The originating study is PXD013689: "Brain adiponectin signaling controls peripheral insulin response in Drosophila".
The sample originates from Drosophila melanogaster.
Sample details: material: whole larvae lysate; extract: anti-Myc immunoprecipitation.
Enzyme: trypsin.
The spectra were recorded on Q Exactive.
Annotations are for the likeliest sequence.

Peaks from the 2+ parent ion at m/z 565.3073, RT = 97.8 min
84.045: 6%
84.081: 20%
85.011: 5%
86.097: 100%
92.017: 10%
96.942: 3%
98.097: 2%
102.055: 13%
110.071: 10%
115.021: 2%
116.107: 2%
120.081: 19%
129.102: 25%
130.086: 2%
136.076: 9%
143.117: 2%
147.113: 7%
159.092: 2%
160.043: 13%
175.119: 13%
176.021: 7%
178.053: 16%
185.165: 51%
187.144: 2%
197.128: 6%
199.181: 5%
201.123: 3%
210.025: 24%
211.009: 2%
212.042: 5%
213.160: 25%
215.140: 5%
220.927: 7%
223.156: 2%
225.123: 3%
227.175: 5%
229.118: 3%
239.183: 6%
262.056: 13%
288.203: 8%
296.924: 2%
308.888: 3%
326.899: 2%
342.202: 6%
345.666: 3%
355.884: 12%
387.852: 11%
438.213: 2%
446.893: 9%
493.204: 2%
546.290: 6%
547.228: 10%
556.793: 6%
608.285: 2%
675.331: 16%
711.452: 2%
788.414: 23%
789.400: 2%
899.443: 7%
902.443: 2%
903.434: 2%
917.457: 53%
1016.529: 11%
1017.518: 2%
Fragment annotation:
84.045: Imm-E-H2O
86.097: Imm-L/I
102.055: Imm-E
175.119: y1
185.165: a2
201.123: internal VE-CO
213.160: b2
229.118: internal VE
288.203: y2
342.202: b3
546.290: y4
556.793: prec-NH3++
675.331: y5
788.414: y6
899.443: y7-H2O
917.457: y7
1016.529: y8
Proposed peptide: IVELEEELR
Match confidence: 0.99
PTMs: none; Elemental formula: C49H84N12O18; Cleavages seen: 7 of 8; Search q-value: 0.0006; Observed mass: 1128.600 Da; Residues the ladder does not order: none